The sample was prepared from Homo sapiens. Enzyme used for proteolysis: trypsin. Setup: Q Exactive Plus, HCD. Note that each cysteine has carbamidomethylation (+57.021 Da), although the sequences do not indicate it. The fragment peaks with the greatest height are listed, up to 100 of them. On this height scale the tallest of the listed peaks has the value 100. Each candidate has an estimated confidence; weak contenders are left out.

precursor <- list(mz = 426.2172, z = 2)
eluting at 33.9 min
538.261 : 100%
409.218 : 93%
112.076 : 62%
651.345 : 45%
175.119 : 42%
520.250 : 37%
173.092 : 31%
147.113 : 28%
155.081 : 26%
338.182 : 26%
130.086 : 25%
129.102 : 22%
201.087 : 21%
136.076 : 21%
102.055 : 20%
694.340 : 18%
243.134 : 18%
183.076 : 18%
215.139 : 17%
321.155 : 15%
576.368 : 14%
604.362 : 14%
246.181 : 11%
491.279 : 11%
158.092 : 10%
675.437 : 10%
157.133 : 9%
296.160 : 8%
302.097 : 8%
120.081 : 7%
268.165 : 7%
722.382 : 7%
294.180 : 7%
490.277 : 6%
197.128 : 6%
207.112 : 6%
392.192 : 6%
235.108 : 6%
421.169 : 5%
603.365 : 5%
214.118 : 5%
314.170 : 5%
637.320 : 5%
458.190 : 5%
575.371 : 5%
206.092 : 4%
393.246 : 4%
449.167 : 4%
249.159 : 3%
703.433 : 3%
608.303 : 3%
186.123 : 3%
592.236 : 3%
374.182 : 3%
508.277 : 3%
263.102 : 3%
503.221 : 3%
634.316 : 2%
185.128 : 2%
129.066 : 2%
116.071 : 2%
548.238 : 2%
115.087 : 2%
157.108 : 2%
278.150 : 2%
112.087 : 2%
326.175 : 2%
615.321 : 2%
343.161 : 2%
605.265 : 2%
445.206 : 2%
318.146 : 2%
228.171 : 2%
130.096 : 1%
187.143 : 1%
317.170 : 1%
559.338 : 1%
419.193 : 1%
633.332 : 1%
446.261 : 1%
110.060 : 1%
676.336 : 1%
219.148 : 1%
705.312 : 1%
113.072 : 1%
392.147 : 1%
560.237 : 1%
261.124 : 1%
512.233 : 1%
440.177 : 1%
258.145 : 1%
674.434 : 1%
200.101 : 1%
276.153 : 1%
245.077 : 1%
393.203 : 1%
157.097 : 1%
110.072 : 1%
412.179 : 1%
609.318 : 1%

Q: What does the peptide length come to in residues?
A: A total of 7 residues.

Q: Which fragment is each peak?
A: 175.119 (y1 +R), 338.182 (y2 +Y), 409.218 (y3 +A), 538.261 (y4 +E), 651.345 (y5 +L), 326.175 (y5++), 722.382 (y6 +A), 201.087 (b2 +EA), 314.170 (b3 +L), 157.108 (y1-H2O), 158.092 (y1-NH3), 321.155 (y2-NH3), 392.192 (y3-NH3), 520.250 (y4-H2O), 261.124 (y4-NH3++), 633.332 (y5-H2O), 634.316 (y5-NH3), 317.170 (y5-H2O++), 183.076 (b2-H2O), 296.160 (b3-H2O), 102.055 (a1), 173.092 (a2), 157.133 (internal AL-CO), 185.128 (internal AL), 207.112 (internal AY-CO), 215.139 (internal LE-CO), 235.108 (internal AY), 243.134 (internal LE), 112.087 (R-NH3 immonium), 136.076 (Y immonium)

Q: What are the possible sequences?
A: {"EALEAYR": "99%"}